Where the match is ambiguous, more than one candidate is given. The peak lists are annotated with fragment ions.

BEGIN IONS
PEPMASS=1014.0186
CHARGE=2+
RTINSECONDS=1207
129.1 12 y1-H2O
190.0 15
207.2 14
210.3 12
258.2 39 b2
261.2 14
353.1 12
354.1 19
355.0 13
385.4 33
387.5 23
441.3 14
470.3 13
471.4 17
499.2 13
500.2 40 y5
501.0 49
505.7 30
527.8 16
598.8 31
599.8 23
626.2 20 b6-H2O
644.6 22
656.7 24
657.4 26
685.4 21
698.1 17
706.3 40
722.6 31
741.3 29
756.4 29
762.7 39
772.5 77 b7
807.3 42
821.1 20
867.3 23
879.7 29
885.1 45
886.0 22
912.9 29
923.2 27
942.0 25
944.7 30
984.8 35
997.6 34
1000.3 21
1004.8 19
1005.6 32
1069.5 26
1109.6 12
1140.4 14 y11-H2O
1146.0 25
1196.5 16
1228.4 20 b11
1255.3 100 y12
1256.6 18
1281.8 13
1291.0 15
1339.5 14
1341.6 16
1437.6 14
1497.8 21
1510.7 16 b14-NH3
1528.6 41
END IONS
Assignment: KESGELKPEDDVTVGPAQK - highly likely
Precursor mass error: +0.4 ppm
Explained intensity: 21%
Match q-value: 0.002
Protein: Coatomer subunit beta (copb1.S, Q498K6)
Protein's organism: Xenopus laevis
Neutral mass: 2026.023 Da
Residues the ladder does not order: K1-E2, S3-K7, P8-D11, V12-V14, G15-K19

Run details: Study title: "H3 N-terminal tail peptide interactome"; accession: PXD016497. Sample species: Xenopus laevis. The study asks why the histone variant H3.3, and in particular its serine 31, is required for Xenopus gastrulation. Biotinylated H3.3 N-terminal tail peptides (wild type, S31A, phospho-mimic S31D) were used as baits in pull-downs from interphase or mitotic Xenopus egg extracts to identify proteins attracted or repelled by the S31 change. Recorded for this sample: material: egg extract; extract: biotinylated H3.3 N-terminal tail peptide pull-down, streptavidin beads. enzyme=trypsin. Spectra from Orbitrap Fusion, fragmentation method HCD. MS2 resolution: low (0.5 m/z tolerance).